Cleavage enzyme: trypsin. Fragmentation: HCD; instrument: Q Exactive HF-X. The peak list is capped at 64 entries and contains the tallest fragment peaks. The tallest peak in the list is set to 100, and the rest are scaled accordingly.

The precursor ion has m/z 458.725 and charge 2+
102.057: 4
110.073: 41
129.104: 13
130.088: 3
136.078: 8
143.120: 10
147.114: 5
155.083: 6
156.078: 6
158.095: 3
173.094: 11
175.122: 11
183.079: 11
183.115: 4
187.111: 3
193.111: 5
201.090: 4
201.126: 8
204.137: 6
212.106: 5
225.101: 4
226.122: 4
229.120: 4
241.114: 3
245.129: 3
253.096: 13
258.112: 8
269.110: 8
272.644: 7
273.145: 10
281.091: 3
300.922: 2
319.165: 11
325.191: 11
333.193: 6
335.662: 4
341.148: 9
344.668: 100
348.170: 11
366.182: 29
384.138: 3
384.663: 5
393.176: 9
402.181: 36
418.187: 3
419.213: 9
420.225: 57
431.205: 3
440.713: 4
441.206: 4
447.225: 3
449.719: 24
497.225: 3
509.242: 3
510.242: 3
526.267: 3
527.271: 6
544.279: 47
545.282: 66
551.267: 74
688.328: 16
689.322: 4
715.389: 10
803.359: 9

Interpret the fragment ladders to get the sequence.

The uncharged mass of the precursor at m/z 458.725 (2+) is 915.435 Da.

We read the y series from the C-terminus, starting from water plus a proton (19.018):
y1 175.122: +156.104 = R
y3 333.193: +158.071 = possibly A + S, or G + T (order not shown)
y4 420.225: +87.032 = S
y5 551.267: +131.042 = M
y6 688.328: +137.061 = H
y7 803.359: +115.031 = D
Subtracting the last y ion from MH+: 113.08 = L/I

The b ions, taken from the N-terminus, build up from a proton (1.007):
b2 229.120: +228.113 = possibly D + L/I, or E + V, or M + P (order not shown)
b3 366.182: +137.062 = H
b4 497.225: +131.043 = M

That gives LDHMS[158.071]R; these steps do not settle the rest. L stands for leucine or isoleucine, which have the same mass.

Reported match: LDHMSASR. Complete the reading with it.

158.071: AS, 158.069 by calculation
Calculated mass 915.423 Da; observed 915.435 Da.

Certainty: very strong, 99%
Peak assignments: immonium H 110.073, y1-17 158.095, y1 175.122, a2 201.126, internal DH-28 225.101, b2 229.120, internal HM-28 241.114, y2-17 245.129, internal DH 253.096, internal HM 269.110, y3 333.193, y6-18^2 335.662, y6^2 344.668, b3-18 348.170, b3 366.182, internal DHM 384.138, y7-18^2 393.176, y7^2 402.181, y4 420.225, prec-18^2 449.719, b4 497.225, y5 551.267, y6 688.328, y7 803.359